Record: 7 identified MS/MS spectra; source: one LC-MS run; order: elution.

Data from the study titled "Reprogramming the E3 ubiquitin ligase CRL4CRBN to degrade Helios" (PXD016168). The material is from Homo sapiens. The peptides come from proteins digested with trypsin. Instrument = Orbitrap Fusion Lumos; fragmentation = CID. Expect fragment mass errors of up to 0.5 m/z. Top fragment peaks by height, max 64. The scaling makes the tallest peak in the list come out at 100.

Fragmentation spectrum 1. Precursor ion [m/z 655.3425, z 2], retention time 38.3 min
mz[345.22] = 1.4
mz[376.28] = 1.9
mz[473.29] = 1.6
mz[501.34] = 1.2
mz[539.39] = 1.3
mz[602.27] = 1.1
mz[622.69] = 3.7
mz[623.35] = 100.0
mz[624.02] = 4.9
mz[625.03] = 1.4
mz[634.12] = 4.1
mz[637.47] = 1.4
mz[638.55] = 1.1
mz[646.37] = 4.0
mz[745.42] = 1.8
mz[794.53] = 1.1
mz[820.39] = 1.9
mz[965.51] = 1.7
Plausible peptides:
#1 (tmt)-DGVTM(ox)APAFR, 0.90
PTMs: a TMT 6/10/11-plex tag on the N-terminus and oxidation on M5
Intensity explained: 6%
Source protein: Fibronectin type III and SPRY domain-containing protein 1 (FSD1, Q9BTV5)
Position in protein: 122-131
Identified fragments:
ion	m/z
precursor-H2O++	646.37
b6+	820.39
b1+	345.22
b3+	501.34

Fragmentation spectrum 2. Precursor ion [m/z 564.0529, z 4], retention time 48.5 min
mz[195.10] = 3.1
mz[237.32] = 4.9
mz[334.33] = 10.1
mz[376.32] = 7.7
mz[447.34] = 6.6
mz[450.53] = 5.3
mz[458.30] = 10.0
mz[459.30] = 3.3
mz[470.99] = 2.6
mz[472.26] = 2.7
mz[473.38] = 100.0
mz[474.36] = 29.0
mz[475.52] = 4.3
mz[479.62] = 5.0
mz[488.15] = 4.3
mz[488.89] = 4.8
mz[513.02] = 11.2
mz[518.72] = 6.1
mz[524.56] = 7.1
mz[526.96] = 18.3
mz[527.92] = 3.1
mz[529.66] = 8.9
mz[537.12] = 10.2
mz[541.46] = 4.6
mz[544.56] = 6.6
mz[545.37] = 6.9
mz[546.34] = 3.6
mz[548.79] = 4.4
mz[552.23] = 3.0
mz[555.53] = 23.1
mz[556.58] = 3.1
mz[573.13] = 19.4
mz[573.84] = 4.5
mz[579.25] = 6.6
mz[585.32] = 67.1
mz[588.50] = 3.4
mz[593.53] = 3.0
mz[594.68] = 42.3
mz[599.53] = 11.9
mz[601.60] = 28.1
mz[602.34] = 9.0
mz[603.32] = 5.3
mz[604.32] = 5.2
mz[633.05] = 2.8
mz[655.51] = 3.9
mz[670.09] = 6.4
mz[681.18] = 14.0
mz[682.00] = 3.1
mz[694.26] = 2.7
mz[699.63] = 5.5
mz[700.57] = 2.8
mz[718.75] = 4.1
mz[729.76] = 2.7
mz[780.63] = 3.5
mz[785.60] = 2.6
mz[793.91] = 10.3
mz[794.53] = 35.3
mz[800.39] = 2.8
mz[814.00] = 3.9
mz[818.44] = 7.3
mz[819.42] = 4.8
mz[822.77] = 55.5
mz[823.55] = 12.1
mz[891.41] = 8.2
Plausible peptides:
#1 (tmt)-LDLC(cam)SPHGPPGPEGHPK(tmt), 0.99
PTMs: a TMT 6/10/11-plex tag on the N-terminus, carbamidomethylation on C4 and a TMT 6/10/11-plex tag on K17
Intensity explained: 58%
Source protein: Transcription factor Gibbin (AHDC1, Q5TGY3)
Position in protein: 365-381
Identified fragments:
ion	m/z
y2+	473.38
b14++	822.77
b15+++	594.68
y2+ M+1	474.36
y10++	601.60
b8++	555.53
y9++	573.13
b7++	526.96
b11++	681.18
y15+++	599.53
b13++	793.91
y4++	334.33
b2+	458.30
b15++	891.41
y1+	376.32
b5+	818.44
y8++	524.56
y11++	670.09
b5+ M+1	819.42
b2+ M+1	459.30
b5-H2O+	800.39

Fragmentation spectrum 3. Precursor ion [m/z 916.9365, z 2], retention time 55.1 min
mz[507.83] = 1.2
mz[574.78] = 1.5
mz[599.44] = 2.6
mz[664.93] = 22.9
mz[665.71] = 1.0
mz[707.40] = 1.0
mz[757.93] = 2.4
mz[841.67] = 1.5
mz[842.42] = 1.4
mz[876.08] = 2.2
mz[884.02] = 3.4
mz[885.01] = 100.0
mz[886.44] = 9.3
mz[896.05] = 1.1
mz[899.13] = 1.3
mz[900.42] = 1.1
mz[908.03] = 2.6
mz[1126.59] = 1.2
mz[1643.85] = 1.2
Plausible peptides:
#1 (ac)-M(ox)EADGAGEQMRPLLTR, 0.90
PTMs: acetylation on the N-terminus and oxidation on M1
Intensity explained: 25%
Identified fragments:
ion	m/z
y12++	664.93
y7+	886.44
y5+	599.44
precursor-H2O++	908.03
y14++	757.93

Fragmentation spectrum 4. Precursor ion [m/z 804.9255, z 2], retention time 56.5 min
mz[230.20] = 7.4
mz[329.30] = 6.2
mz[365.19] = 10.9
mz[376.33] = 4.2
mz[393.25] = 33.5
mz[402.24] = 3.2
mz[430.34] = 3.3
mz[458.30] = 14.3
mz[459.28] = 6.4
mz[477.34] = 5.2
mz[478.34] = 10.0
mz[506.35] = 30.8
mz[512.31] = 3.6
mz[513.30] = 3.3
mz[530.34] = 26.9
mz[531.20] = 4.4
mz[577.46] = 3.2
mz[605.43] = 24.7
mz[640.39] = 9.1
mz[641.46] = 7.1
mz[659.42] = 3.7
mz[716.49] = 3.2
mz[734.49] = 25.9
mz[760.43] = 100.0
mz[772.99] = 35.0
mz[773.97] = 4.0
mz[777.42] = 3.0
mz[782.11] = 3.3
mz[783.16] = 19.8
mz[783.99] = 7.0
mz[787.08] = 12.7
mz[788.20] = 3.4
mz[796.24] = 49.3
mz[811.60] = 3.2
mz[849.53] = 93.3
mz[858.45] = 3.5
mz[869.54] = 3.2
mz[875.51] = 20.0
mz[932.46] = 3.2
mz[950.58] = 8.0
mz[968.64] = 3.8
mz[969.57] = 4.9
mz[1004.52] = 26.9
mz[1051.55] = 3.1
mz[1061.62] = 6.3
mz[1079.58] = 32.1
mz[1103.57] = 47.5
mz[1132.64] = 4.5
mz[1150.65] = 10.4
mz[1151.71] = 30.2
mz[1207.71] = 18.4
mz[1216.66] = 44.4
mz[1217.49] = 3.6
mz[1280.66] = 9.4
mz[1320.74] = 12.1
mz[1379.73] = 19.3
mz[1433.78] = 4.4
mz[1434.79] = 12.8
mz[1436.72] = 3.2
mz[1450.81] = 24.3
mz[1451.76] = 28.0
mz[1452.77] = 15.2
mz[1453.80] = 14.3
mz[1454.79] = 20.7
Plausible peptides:
#1 (tmt)-YIVEDTEQINR, 0.99
PTMs: a TMT 6/10/11-plex tag on the N-terminus
Intensity explained: 65%
Source protein: Zinc finger protein 407 (ZNF407, Q9C0G0)
Position in protein: 1519-1529
Identified fragments:
ion	m/z
y6+	760.43
b5+	849.53
precursor-H2O++	796.24
y9+	1103.57
y10+	1216.66
b1+	393.25
b7+	1079.58
b2+	506.35
y4+	530.34
y8+	1004.52
b4+	734.49
b3+	605.43
y7+	875.51
b8+	1207.71
b10+	1434.79
b9+	1320.74
a1+	365.19
a2+	478.34
b6+	950.58
b7-H2O+	1061.62
y4+ M+1	531.20
y5+	659.42
y4-H2O+	512.31
y10+ M+1	1217.49
y7-NH3+	858.45
y3+	402.24
b4-H2O+	716.49
a3+	577.46
b6-H2O+	932.46
a7+	1051.55

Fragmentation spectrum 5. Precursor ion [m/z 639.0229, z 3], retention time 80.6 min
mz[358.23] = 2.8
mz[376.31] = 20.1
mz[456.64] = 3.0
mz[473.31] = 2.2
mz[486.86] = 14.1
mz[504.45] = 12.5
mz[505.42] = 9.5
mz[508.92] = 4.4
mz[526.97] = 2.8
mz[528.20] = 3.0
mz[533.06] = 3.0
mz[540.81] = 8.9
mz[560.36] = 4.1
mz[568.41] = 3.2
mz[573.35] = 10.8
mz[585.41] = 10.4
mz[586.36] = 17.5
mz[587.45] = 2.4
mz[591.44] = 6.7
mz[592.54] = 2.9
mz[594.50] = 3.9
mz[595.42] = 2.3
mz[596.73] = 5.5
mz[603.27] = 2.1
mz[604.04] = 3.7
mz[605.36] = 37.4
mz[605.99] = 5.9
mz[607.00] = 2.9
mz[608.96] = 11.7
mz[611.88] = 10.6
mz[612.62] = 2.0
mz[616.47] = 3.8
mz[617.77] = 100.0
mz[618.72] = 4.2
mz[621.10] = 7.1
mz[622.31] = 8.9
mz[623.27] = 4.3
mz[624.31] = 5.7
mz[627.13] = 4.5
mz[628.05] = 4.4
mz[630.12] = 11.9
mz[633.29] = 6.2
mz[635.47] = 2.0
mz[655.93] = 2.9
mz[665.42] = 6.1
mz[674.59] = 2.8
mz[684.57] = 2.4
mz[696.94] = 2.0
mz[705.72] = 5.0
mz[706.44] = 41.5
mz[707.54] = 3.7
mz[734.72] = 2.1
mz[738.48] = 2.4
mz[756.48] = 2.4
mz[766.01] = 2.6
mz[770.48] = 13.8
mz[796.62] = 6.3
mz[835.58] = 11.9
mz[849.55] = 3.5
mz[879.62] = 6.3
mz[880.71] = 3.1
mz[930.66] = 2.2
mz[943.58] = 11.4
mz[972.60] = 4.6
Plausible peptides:
#1 (tmt)-GVSIPLM(ox)HEAMQK(tmt), 0.99
PTMs: a TMT 6/10/11-plex tag on the N-terminus, oxidation on M7 and a TMT 6/10/11-plex tag on K13
Intensity explained: 41%
Source protein: GRB10-interacting GYF protein 2 (GIGYF2, Q6Y7W6)
Position in protein: 523-535
Identified fragments:
ion	m/z
y4+	706.44
b9++	605.36
y1+	376.31
b4+	586.36
y6++	486.86
b12++	770.48
y2+	504.45
y5+	835.58
b7+	943.58
b8++	540.81
b6+	796.62
y6+	972.60
y7++	560.36
y4+ M+1	707.54
b4-H2O+	568.41
b4+ M+1	587.45
b3+	473.31
y3+	635.47

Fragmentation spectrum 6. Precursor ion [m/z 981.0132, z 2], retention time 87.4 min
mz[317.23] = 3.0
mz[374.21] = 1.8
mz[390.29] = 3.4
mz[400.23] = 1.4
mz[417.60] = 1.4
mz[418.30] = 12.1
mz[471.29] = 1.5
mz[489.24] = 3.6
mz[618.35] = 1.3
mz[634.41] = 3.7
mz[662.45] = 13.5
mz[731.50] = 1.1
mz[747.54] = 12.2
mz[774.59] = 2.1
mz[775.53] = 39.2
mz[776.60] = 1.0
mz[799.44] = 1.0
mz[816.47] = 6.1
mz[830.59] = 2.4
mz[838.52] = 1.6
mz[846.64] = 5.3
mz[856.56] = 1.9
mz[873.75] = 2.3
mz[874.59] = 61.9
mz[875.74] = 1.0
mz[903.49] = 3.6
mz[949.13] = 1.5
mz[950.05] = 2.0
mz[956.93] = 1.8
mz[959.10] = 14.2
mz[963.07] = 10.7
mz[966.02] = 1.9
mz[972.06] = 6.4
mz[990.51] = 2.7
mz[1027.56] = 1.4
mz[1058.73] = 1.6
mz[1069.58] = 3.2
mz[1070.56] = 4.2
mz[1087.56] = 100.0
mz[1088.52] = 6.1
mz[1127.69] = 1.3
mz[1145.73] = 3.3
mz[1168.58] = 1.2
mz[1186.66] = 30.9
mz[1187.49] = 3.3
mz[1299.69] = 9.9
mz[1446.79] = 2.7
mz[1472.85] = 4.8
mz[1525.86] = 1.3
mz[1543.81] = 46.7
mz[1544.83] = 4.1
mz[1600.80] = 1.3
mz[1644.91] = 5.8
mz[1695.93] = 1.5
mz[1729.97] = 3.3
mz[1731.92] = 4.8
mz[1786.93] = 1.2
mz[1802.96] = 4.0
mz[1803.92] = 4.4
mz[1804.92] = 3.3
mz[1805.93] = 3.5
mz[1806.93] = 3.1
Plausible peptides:
#1 (tmt)-STPFIVPSSPTEQEGR, 0.99
PTMs: a TMT 6/10/11-plex tag on the N-terminus
Intensity explained: 85%
Source protein: TP53-binding protein 1 (TP53BP1, Q12888)
Position in protein: 372-387
Identified fragments:
ion	m/z
y10+	1087.56
b6+	874.59
y14+	1543.81
b5+	775.53
y11+	1186.66
b4+	662.45
a5+	747.54
b2+	418.30
y12+	1299.69
precursor-H2O++	972.06
y10+ M+1	1088.52
y7+	816.47
y15+	1644.91
a6+	846.64
b12+	1472.85
y10-NH3+	1070.56
y14+ M+1	1544.83
a4+	634.41
y8+	903.49
y4+	489.24
a2+	390.29
b9+	1145.73
y11+ M+1	1187.49
b14+	1729.97
y10-H2O+	1069.58
b1+	317.23
y9+	990.51
y13+	1446.79
b6-H2O+	856.56
b8+	1058.73
y5+	618.35
b9-H2O+	1127.69
y14-H2O+	1525.86
y11-H2O+	1168.58
b15+	1786.93
b5+ M+1	776.60
b6+ M+1	875.74

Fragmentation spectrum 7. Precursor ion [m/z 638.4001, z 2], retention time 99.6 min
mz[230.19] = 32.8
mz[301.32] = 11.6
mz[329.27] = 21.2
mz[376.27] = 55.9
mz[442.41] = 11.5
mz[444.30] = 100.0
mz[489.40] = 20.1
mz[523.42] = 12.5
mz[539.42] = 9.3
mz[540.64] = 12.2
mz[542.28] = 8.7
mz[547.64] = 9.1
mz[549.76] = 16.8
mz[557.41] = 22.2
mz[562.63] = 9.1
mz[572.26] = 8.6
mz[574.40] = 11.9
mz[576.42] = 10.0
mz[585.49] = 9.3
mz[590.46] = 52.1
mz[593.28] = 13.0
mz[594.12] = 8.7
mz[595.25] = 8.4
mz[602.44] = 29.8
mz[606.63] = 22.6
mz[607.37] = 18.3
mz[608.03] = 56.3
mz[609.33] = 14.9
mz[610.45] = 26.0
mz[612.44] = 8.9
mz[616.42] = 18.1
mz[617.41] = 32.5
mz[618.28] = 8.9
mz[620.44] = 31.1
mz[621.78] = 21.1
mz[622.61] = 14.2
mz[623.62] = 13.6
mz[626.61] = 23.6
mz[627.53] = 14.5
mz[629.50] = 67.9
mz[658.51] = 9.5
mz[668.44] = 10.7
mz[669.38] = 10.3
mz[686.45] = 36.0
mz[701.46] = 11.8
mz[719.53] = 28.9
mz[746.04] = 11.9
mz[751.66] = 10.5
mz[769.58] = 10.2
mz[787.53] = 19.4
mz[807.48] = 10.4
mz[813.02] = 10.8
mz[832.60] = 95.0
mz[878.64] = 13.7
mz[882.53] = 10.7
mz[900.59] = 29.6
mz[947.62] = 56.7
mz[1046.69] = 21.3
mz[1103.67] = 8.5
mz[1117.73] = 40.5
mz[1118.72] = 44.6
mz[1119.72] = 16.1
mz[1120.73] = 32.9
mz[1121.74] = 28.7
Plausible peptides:
#1 (tmt)-VDLETLK(tmt), 0.99
PTMs: a TMT 6/10/11-plex tag on the N-terminus and a TMT 6/10/11-plex tag on K7
Intensity explained: 45%
Source protein: Remodeling and spacing factor 1 (RSF1, Q96T23)
Position in protein: 664-670
Identified fragments:
ion	m/z
b2+	444.30
y5+	832.60
precursor-H2O++	629.50
y6+	947.62
y1+	376.27
y3+	590.46
b4+	686.45
b6+	900.59
y4+	719.53
b3+	557.41
b1+	329.27
y2+	489.40
b5+	787.53
y4-H2O+	701.46
a1+	301.32
b6-H2O+	882.53
b4-H2O+	668.44
b5-H2O+	769.58
b3-H2O+	539.42